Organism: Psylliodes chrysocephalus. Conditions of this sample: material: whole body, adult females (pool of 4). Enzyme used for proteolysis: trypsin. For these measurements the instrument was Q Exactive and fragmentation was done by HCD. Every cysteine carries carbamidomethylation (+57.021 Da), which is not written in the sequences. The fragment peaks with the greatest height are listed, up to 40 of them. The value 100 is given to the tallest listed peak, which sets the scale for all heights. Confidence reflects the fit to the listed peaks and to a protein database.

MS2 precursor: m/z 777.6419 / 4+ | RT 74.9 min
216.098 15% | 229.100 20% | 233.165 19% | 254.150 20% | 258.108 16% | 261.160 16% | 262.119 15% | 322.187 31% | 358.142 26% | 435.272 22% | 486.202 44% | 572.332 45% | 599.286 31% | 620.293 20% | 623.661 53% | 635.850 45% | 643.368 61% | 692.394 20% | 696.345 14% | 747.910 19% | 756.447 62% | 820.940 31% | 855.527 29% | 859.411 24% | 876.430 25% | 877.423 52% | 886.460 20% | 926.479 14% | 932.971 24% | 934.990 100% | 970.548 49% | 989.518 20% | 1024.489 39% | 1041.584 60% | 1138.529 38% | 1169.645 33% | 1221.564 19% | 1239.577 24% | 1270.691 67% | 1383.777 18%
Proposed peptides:
1) LFQHSTYFNTPMEQITQADVLAHLFR | 99%
PTMs: none
Precursor error: +1.6 ppm
Explained intensity: 93%
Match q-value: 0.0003
Protein match: Uncharacterized protein (PSYICH_LOCUS1754, A0A9P0CJC7)
What each peak is: {"y2": 322.187, "y3": 435.272, "y4": 572.332, "y5": 643.368, "y6": 756.447, "y7": 855.527, "y8": 970.548, "y9": 1041.584, "y10": 1169.645, "y11": 1270.691, "y11^2+": 635.850, "y12": 1383.777, "y12^2+": 692.394, "y14^2+": 820.940, "y15^2+": 886.460, "y16^2+": 934.990, "y16^3+": 623.661, "b2": 261.160, "b7": 877.423, "b8": 1024.489, "b9": 1138.529, "b10": 1239.577, "b10^2+": 620.293, "y13-NH3^2+": 747.910, "y16-NH3^2+": 926.479, "b6-H2O": 696.345, "b7-H2O": 859.411, "b10-H2O": 1221.564, "a2": 233.165, "NT internal": 216.098, "PM internal": 229.100, "EQ internal": 258.108, "FN internal": 262.119, "PME internal": 358.142, "PMEQ internal": 486.202, "PMEQI internal": 599.286}